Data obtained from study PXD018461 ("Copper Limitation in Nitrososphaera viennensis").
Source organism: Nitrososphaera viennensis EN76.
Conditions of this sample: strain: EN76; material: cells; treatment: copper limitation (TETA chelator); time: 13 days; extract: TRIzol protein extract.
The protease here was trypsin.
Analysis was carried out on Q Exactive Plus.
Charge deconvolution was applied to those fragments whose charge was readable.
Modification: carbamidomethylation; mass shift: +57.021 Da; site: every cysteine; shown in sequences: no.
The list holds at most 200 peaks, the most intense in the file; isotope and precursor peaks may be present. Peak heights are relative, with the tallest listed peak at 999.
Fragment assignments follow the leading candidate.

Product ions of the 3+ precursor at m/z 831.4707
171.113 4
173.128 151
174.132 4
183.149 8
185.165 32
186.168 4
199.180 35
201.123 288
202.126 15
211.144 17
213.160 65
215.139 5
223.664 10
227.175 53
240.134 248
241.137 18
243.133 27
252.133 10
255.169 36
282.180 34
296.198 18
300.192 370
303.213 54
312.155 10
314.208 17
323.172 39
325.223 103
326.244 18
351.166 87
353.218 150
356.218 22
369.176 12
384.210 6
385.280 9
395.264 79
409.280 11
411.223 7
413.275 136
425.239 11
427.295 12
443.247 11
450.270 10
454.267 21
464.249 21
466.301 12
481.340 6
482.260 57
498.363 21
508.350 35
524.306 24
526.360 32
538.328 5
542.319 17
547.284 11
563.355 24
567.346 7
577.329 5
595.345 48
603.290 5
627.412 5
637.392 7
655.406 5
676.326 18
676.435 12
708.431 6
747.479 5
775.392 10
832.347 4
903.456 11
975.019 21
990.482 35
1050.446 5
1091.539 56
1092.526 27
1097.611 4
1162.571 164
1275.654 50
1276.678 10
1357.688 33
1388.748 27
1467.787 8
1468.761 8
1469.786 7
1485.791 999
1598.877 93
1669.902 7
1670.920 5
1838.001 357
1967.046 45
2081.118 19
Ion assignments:
* 1485.791 = y13
* 300.192 = b3
* 1838.001 = y17
* 201.123 = b2
* 240.134 = int(PAA)
* 1162.571 = y10
* 173.128 = a2
* 353.218 = int(PAAL)
* 413.275 = b4
* 1598.877 = y14
* 395.264 = b4-H2O
* 213.160 = int(LV)
* 1091.539 = y9
* 303.213 = y2
* 227.175 = int(LL)
* 1275.654 = y11
* 1967.046 = y18
* 508.350 = b5-H2O
* 199.180 = int(LL-CO)
* 990.482 = y8
* 282.180 = b3-H2O
* 526.360 = b5
* 185.165 = int(LV-CO)
* 1388.748 = y12
* 243.133 = int(LE)
* 563.355 = int(PAALPL)
* 356.218 = int(LLE)
* 498.363 = a5
* 975.019 = y18-H2O++
* 676.326 = y5
* 326.244 = int(LVL)
* 241.137 = int(PAA) iso1
* 211.144 = int(LP)
* 202.126 = b2 iso1
* 369.176 = int(EPAA)
* 903.456 = y7
* 547.284 = y4
* 450.270 = int(PAALP)
* 775.392 = y6
* 385.280 = a4
* 183.149 = int(LP-CO)
* 1468.761 = y13-NH3
* 1467.787 = y13-H2O
* 637.392 = b6-H2O
* 1669.902 = y15
* 411.223 = int(LEPA)
* 215.139 = int(LE-CO)
* 655.406 = b6
* 1670.920 = y15 iso1
* 174.132 = a2 iso1
* 186.168 = int(LV-CO) iso1
Top hit: SLVLLEPAALPLLATSQVEEDRK
Assignment confidence: almost certain, 99%
Chemical formula: C111H190N28O36
Error: +0.2 ppm
Intensity explained: 84%
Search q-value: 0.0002
Source protein: Putative Alpha/beta hydrolase fold (NVIE_007160, A0A060HI25)
Position in protein: 129-151
Protein's organism: Nitrososphaera viennensis